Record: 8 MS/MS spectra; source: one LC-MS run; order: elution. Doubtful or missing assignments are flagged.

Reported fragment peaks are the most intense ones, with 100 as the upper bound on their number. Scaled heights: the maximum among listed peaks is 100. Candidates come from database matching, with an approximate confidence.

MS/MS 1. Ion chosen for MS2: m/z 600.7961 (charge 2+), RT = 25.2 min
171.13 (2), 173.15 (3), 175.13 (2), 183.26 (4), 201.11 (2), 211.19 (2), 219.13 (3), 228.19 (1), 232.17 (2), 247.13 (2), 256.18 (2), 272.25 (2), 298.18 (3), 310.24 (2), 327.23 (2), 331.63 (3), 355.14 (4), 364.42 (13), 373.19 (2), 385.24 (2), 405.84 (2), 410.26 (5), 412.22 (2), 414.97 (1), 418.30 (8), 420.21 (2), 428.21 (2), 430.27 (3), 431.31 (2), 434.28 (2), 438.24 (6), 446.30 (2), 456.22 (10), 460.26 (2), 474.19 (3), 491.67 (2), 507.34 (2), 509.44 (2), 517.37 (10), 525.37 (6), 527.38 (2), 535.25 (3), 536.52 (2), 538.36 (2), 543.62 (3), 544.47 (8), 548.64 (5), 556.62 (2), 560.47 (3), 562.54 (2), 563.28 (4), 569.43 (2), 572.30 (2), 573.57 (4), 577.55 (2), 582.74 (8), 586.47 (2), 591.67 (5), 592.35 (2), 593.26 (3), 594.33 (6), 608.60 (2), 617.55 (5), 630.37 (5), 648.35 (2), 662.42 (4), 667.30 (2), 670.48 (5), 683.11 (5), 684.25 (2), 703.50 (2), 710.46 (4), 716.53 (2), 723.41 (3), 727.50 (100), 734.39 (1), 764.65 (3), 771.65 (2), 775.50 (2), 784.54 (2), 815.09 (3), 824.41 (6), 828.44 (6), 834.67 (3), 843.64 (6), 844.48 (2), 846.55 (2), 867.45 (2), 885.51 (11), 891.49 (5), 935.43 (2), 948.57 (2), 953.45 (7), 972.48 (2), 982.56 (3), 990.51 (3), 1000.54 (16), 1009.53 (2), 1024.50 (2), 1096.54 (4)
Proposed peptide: EADGTPLVE[Carbamidomethyl]GR
Probability correct: 0.90
PTMs: carbamidomethylation on E9 | Elemental formula: C49H81N15O20 | Theoretical neutral mass: 1199.5782 Da | Precursor mass error: -0.5 ppm | Share of listed intensity explained: 46%
Interpreted peaks:
727.50	y6
1000.54	y9
364.42	y6(2+)
885.51	y8
517.37	y4
456.22	b5-18
418.30	y3
828.44	y7
630.37	y5
355.14	b4-18
710.46	y6-17
474.19	b5
298.18	b3-18
982.56	y9-18
173.15	a2
232.17	y2
867.45	y8-18

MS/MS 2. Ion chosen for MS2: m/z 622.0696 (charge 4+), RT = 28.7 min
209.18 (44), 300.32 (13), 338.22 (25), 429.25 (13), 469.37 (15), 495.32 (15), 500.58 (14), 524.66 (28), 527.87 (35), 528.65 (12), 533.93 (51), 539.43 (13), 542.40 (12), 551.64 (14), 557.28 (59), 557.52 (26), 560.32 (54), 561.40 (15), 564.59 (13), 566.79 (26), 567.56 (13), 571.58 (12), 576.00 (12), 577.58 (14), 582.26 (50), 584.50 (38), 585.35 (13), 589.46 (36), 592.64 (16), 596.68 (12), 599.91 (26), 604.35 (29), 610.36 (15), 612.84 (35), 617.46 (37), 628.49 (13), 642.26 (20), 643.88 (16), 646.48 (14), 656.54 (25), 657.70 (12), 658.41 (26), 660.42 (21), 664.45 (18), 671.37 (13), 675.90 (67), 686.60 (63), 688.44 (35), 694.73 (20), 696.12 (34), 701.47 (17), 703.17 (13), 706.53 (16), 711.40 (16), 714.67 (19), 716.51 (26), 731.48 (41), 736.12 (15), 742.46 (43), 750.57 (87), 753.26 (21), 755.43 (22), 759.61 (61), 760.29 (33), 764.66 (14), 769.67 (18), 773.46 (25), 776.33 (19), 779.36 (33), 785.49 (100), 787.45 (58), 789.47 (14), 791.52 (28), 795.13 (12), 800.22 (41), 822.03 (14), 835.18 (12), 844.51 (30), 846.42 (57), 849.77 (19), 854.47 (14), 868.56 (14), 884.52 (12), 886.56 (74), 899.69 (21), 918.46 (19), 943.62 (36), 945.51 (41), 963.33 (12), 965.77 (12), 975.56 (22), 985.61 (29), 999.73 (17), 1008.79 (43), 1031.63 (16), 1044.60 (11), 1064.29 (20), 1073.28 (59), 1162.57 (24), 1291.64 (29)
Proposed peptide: AHEMIENREGFGKVVVKPDSEL at M+1
Probability correct: 0.99
PTMs: none | Elemental formula: C108H174N30O35S | Theoretical neutral mass: 2483.2479 Da | Share of listed intensity explained: 37%
Interpreted peaks:
785.49	b21(3+)
750.57	b13(2+)
886.56	y8
686.60	b12(2+)
759.61	y20(3+)
787.45	y7
560.32	y5
533.93	b14(3+)
582.26	b5
209.18	b2
1008.79	y18(2+)
800.22	b14(2+)
584.50	b10(2+)
617.46	precursor-18(4+)
688.44	y6
985.61	y9
557.52	y10(2+)
338.22	b3
849.77	b15(2+)
711.40	b6
561.40	y5 iso1
868.56	y8-18
671.37	y6-17
963.33	b17(2+)

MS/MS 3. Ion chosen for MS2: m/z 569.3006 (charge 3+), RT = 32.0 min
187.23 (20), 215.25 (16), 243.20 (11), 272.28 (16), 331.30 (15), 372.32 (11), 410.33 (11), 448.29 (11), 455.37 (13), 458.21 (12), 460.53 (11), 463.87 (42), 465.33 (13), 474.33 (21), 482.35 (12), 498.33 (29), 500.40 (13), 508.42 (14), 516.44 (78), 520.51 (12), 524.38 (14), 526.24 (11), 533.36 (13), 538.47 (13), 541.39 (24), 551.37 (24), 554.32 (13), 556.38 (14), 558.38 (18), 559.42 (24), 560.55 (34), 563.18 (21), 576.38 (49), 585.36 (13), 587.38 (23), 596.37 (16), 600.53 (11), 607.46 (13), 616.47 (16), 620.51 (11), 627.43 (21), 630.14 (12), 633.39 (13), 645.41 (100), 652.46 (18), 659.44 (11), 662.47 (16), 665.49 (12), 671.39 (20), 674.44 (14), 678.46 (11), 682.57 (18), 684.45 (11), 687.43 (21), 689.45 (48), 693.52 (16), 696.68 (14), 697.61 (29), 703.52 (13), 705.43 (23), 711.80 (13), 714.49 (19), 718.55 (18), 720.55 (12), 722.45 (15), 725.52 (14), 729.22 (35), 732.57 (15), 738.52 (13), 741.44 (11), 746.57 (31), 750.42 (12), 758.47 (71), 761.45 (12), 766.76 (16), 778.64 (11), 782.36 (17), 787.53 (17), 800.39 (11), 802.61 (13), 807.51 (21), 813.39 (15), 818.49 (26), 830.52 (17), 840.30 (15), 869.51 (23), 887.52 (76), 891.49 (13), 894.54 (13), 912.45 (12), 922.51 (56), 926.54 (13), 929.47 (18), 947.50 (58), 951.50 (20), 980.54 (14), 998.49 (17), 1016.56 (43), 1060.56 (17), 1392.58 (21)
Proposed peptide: SKMTQIEELEGQIAK at M+1
Probability correct: 0.99
PTMs: none | Elemental formula: C72H125N19O26S | Theoretical neutral mass: 1703.8764 Da | Share of listed intensity explained: 34%
Interpreted peaks:
645.41	y6
516.44	y5
887.52	y8
758.47	y7
947.50	b8
576.38	b5
689.45	b6
1016.56	y9
498.33	y5-18
818.49	b7
474.33	b8(2+)
627.43	y6-18
563.18	precursor-18(3+)
929.47	b8-18
1060.56	b9
331.30	y3
448.29	b4

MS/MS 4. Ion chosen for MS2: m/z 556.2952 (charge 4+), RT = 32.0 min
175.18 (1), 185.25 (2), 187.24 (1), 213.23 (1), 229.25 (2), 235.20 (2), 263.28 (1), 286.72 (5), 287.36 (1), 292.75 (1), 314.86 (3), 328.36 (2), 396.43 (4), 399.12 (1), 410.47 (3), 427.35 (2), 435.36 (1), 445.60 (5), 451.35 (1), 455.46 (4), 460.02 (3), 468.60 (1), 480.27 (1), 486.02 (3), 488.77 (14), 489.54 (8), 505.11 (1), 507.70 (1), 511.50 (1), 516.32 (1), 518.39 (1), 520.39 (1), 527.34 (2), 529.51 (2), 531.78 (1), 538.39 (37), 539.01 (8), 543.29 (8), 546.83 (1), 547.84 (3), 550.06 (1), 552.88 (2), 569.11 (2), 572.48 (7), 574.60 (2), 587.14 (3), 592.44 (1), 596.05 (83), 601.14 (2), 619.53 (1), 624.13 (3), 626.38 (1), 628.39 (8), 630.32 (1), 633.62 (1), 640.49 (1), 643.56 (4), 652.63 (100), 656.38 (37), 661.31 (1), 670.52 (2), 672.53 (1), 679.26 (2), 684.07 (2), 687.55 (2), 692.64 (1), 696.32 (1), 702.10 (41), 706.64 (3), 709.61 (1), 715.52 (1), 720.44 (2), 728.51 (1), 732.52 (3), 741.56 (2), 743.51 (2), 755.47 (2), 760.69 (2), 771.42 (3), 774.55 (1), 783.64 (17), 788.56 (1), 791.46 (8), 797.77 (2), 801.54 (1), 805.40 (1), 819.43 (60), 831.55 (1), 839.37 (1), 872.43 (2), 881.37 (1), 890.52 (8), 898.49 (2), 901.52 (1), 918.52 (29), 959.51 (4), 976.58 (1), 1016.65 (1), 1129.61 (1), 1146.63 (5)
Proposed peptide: VRDDGLYVLDVSTTDQRIR at M+1
Probability correct: 0.99
PTMs: none | Elemental formula: C94H157N29O33 | Theoretical neutral mass: 2220.1499 Da | Share of listed intensity explained: 77%
Interpreted peaks:
652.63	y11(2+)
596.05	y10(2+)
819.43	b7
702.10	y12(2+)
656.38	b6
538.39	y9(2+)
918.52	b8
783.64	y13(2+)
488.77	y8(2+)
791.46	a7
543.29	b5
628.39	a6
890.52	a8
572.48	y4
286.72	y4(2+)
1146.63	b10
959.51	y8-17
643.56	y11-18(2+)
410.47	b7(2+)
460.02	b8(2+)
771.42	y6-17
529.51	y9-18(2+)

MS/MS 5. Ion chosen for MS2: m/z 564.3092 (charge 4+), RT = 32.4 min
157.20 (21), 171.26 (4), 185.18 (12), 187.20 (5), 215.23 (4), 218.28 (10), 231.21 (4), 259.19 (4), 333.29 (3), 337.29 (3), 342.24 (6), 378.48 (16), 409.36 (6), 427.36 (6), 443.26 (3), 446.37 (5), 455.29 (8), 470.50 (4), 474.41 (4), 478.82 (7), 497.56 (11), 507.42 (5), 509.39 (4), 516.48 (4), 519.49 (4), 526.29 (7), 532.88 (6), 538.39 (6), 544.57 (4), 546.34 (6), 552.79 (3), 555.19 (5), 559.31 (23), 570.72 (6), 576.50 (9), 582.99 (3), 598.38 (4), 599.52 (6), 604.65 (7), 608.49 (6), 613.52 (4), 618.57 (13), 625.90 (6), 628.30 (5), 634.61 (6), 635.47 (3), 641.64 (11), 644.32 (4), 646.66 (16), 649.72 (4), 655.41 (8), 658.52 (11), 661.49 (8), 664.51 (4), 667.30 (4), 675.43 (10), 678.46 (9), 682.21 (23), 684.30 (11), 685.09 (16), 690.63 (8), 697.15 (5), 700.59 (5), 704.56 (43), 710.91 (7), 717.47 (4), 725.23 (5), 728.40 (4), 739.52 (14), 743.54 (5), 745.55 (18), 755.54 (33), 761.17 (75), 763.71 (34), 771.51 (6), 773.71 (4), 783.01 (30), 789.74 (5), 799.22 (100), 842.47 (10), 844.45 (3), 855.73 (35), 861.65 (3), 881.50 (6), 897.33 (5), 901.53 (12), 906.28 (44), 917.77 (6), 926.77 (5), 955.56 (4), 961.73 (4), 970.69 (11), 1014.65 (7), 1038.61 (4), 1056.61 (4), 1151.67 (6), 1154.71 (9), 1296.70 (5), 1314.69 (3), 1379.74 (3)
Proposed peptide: ALEETIAYAHGKDVPVLLDAK at M+1
Probability correct: 0.99
PTMs: none | Elemental formula: C102H165N25O32 | Theoretical neutral mass: 2252.2052 Da | Share of listed intensity explained: 42%
Interpreted peaks:
799.22	y15(2+)
906.28	y17(2+)
855.73	y16(2+)
763.71	y14(2+)
755.54	y7
559.31	y5
682.21	y13(2+)
157.20	a2
378.48	y7(2+)
646.66	y12(2+)
185.18	b2
970.69	y18(2+)
658.52	y6
218.28	y2
1154.71	y11
455.29	y13(3+)
526.29	b5-18
446.37	y4
728.40	b7
443.26	b4
333.29	y3

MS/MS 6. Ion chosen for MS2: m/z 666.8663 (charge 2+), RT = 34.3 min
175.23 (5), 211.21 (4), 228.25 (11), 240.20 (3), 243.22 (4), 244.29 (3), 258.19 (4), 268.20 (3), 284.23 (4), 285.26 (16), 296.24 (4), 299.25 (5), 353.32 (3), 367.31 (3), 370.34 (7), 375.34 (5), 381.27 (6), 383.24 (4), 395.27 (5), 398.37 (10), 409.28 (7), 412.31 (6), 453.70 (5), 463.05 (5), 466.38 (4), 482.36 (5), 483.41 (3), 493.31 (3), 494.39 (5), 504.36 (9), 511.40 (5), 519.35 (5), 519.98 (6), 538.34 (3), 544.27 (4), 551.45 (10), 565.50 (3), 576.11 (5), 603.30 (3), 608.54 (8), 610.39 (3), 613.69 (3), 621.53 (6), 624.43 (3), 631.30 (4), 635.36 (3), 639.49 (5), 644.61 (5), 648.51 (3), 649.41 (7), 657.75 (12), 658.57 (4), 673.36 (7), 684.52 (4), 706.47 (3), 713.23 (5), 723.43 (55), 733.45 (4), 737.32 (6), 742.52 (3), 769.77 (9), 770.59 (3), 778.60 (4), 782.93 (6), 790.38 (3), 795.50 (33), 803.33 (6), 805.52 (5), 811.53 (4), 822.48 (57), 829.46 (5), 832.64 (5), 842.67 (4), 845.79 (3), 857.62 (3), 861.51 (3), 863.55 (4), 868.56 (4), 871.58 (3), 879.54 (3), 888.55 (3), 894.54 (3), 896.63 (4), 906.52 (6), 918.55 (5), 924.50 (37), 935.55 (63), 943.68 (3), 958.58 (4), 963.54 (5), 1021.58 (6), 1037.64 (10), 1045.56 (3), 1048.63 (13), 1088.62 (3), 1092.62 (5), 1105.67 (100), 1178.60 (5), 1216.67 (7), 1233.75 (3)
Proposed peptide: unassigned

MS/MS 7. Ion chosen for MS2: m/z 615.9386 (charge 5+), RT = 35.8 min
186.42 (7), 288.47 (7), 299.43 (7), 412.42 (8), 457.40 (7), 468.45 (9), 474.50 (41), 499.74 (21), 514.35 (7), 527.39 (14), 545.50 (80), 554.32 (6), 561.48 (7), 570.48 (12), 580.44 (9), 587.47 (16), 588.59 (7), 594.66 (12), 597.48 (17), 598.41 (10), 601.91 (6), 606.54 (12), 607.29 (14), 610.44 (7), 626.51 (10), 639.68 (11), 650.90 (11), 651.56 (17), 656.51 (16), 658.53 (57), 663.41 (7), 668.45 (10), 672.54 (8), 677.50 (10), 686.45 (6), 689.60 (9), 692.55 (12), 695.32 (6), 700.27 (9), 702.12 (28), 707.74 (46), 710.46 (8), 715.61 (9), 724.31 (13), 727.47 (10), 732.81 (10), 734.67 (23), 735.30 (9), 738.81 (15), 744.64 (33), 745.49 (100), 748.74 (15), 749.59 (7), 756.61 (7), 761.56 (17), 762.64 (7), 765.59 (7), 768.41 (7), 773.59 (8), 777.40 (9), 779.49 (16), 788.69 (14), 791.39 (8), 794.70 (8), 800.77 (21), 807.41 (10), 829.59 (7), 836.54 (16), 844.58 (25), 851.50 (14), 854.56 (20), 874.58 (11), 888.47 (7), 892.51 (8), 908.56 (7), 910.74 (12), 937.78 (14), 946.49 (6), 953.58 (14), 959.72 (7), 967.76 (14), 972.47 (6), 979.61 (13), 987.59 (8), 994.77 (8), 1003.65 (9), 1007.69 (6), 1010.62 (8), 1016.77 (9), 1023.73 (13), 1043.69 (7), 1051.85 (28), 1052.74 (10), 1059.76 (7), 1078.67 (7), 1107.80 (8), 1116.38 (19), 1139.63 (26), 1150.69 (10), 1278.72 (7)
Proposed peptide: GKILDEPTVGEIAEKHGVSAAQVSLAWLR at M+1
Probability correct: 0.99
PTMs: none | Elemental formula: C137H224N38O42 | Theoretical neutral mass: 3073.6560 Da | Share of listed intensity explained: 39%
Interpreted peaks:
745.49	y6
545.50	y4
658.53	y5
474.50	y3
744.64	b22(3+)
1139.63	b11
844.58	y7
854.56	b8
1116.38	b22(2+)
836.54	b8-18
656.51	b6
527.39	b5
953.58	b9
937.78	b18(2+)
570.48	b11(2+)
1016.77	b20(2+)
412.42	b4
1010.62	b10
1043.69	y9
457.40	y3-17
299.43	b3
959.72	y18-18(2+)
1007.69	b20-18(2+)

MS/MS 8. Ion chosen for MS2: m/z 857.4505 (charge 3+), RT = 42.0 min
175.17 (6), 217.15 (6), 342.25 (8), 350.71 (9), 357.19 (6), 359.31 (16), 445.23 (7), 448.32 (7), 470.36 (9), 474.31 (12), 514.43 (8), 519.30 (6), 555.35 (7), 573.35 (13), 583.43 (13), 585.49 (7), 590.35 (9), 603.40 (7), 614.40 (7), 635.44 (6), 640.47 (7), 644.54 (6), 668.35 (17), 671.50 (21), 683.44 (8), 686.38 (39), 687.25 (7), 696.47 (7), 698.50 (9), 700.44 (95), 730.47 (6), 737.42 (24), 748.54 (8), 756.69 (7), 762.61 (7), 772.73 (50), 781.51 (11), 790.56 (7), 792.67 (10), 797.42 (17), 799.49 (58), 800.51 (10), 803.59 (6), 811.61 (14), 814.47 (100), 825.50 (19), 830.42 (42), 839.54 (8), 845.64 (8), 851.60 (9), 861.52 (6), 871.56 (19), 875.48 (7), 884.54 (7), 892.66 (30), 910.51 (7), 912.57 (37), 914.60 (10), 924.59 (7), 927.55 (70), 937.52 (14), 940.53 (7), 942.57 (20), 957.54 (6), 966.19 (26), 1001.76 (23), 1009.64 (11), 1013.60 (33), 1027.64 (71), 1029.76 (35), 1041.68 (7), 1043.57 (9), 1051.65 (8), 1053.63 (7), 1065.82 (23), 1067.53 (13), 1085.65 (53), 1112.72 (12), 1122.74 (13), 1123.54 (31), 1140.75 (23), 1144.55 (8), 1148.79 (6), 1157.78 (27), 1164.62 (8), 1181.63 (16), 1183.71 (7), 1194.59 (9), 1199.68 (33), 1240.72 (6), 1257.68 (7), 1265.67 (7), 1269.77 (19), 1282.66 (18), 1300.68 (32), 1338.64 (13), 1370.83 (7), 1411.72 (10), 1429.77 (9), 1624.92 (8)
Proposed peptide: TDLDKLIIDLETNGTINPEDAIR at M+1
Probability correct: 0.99
PTMs: none | Elemental formula: C110H185N29O41 | Theoretical neutral mass: 2568.3283 Da | Share of listed intensity explained: 53%
Interpreted peaks:
814.47	y7
700.44	y6
1027.64	b9
927.55	y8
799.49	b7
1085.65	y10
912.57	b8
1199.68	y11
1300.68	y12
1140.75	b10
942.57	y17(2+)
1269.77	b11
1282.66	y12-18
668.35	b6-18
797.42	y7-17
1181.63	y11-18
359.31	y3
573.35	b5
1122.74	b10-18
1067.53	y10-18
474.31	y4
1112.72	a10
1009.64	b9-18
781.51	b7-18
1411.72	y13-18
800.51	b7 iso1
350.71	y6(2+)
1429.77	y13
514.43	b9(2+)
683.44	y6-17
1624.92	b15-18
342.25	y3-17
445.23	b4
603.40	y5
910.51	y8-17
555.35	b5-18
762.61	b14-18(2+)
1370.83	b12
635.44	b11(2+)
217.15	b2
175.17	y1

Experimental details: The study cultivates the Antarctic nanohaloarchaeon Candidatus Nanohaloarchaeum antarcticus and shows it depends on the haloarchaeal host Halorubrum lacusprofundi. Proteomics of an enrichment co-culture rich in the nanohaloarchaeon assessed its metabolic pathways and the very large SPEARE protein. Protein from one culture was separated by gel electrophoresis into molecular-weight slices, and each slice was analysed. Recorded for this sample: run type: fraction series; organism: Candidatus Nanohaloarchaeum antarcticus with Halorubrum lacusprofundi (enrichment co-culture); material: cells (whole cell protein extract); extract: SDS-PAGE gel slice, in-gel trypsin digest; fraction: gel slice below 52 kDa. Enzyme: trypsin. The instrument in this experiment was Orbitrap Fusion Lumos. Expect fragment mass errors of up to 0.5 m/z.